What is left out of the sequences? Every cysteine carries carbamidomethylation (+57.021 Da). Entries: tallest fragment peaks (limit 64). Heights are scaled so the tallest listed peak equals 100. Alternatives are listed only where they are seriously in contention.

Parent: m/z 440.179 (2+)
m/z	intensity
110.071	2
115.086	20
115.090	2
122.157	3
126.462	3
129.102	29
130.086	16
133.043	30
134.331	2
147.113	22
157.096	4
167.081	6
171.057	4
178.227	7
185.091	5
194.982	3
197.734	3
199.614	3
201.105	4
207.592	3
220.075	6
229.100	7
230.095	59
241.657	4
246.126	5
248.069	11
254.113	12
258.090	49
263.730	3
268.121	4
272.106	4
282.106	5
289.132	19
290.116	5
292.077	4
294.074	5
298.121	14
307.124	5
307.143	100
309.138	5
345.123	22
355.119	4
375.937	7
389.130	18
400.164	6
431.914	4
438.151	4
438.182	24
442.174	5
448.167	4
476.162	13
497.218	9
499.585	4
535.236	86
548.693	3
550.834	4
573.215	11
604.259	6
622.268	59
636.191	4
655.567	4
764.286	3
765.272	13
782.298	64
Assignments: 147.113: y1; 307.143: y2; 438.182: y3; 535.236: y4; 268.121: y4^2; 622.268: y5; 782.298: y6; 258.090: b2; 345.123: b3; 442.174: b4; 573.215: b5; 129.102: y1-18; 130.086: y1-17; 289.132: y2-18; 290.116: y2-17; 604.259: y5-18; 764.286: y6-18; 765.272: y6-17; 230.095: a2; 157.096: internal SP-28; 167.081: internal SP-18; 185.091: internal SP; 201.105: internal PM-28; 220.075: internal CS-28; 229.100: internal PM; 248.069: internal CS; 292.077: internal MC; 389.130: internal PMC; 476.162: internal CSPM; 133.043: C(cam) immonium
Matches: {"PCSPMCK": "99%"}
Mods: only the fixed ones | Chemical formula: C34H58N10O11S3 | Intensity explained: 80% | Cleavages seen: 6 of 6 | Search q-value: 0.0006 | Observed mass: 878.343 Da | Peptide ends: one end was not made by the enzyme | Residues the ladder does not order: none

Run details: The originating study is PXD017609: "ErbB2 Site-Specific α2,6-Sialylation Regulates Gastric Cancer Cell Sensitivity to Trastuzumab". The origin of the sample is Homo sapiens. The sample: material: ErbB2 immunoprecipitate, gel band. The digestion used trypsin. Mass spectrometer Orbitrap Fusion, fragmentation HCD.